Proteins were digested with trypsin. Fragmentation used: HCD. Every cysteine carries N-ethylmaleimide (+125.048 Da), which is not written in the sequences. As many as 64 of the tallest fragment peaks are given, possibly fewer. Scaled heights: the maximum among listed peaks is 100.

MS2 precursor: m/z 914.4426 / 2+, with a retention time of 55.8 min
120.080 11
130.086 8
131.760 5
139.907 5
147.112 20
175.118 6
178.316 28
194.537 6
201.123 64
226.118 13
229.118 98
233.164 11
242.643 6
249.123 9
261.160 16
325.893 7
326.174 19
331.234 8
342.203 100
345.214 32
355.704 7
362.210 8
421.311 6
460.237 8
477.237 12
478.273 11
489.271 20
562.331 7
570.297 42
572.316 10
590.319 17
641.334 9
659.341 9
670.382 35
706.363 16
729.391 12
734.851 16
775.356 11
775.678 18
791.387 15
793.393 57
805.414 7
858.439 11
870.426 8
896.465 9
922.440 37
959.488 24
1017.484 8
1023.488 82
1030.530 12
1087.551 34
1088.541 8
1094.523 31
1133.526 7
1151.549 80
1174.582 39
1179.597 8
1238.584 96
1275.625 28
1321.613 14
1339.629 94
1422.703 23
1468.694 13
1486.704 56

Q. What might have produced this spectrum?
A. DIIFTSGATESNNM(ox)AIK (prob. 99%)

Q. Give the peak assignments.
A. 342.203 = b3, 229.118 = b2, 1238.584 = y12, 1339.629 = y13, 1023.488 = y9, 1151.549 = y11, 201.123 = a2, 793.393 = y7, 1486.704 = y14, 1174.582 = y12-CH4SO, 922.440 = y8, 1087.551 = y11-CH4SO, 1094.523 = y10, 1275.625 = y13-CH4SO, 959.488 = y9-CH4SO, 1422.703 = y14-CH4SO, 489.271 = b4, 147.112 = y1, 590.319 = b5, 734.851 = y14-H2O 2+, 706.363 = y6, 261.160 = internal IF, 791.387 = y15-H2O 2+, 1321.613 = y13-H2O, 1468.694 = y14-H2O, 729.391 = y7-CH4SO, 1030.530 = y10-CH4SO, 478.273 = y4, 858.439 = y8-CH4SO, 120.080 = imm. F, 572.316 = b5-H2O, 659.341 = b6-H2O, 1017.484 = b10-H2O, 130.086 = y1-NH3, 362.210 = internal IFT, 331.234 = y3, 562.331 = a5, 805.414 = b8, 1133.526 = y11-H2O

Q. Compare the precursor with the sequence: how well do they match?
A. With a calculated m/z of 914.4433, the error comes to -0.8 ppm.

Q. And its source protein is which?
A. cysteine desulfurase (RHTO0S_26e02124g, A0A061BN94, Rhodotorula toruloides), residues 187 to 203 (shared; other genes: 1).